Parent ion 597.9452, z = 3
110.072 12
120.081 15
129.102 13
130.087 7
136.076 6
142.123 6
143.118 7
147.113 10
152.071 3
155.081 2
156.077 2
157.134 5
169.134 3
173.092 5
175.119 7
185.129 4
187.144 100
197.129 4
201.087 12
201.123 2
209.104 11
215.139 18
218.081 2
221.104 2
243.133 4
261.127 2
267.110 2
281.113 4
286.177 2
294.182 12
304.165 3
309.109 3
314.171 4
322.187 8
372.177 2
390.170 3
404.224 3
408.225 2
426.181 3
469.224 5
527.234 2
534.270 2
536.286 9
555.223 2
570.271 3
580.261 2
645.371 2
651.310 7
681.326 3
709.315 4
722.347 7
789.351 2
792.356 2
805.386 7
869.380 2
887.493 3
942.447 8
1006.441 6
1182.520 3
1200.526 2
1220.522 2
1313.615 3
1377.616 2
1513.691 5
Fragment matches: 110.072 (imm H) | 120.081 (imm F) | 129.102 (y1-18) | 130.087 (y1-17) | 147.113 (y1) | 157.134 (internal-IA-28) | 173.092 (internal-AE-28) | 185.129 (internal-IA) | 187.144 (a2) | 197.129 (b2-18) | 201.087 (internal-AE) | 215.139 (b2) | 243.133 (internal-EI) | 267.110 (internal-EH) | 286.177 (b3) | 294.182 (y2) | 314.171 (internal-IAE) | 372.177 (internal-EIE) | 408.225 (y3) | 536.286 (y5) | 651.310 (y6) | 722.347 (y7) | 789.351 (y14^2) | 805.386 (y8-64) | 869.380 (y8) | 942.447 (y9-64) | 1006.441 (y9) | 1200.526 (y11-64) | 1313.615 (y12-64) | 1377.616 (y12) | 1513.691 (y14-64)
Leading candidate: TIAEIEEHM[Oxidation]AN[Deamidated]GANFK, very high, 98%
Formula: C76H118N20O28S | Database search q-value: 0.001 | Protein: Xaa-Pro dipeptidase (SFRICE_001648, A0A2H1VH66) | Protein positions: 518-533 | Taxon: Spodoptera frugiperda | Residues whose order the peaks leave open: T1-I2, I5-E7, G12-A13

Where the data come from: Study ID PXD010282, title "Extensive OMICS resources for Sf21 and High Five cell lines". The study covers Spodoptera frugiperda and Trichoplusia ni. Sample details: strain: Sf21; material: cells; extract: tryptic peptides, high pH reversed-phase prefractionated; method: MaxQuant Andromeda peak list, HCD FTMS. Protein digestion was performed with trypsin. The software merged each recognised isotope cluster into one peak at charge 1.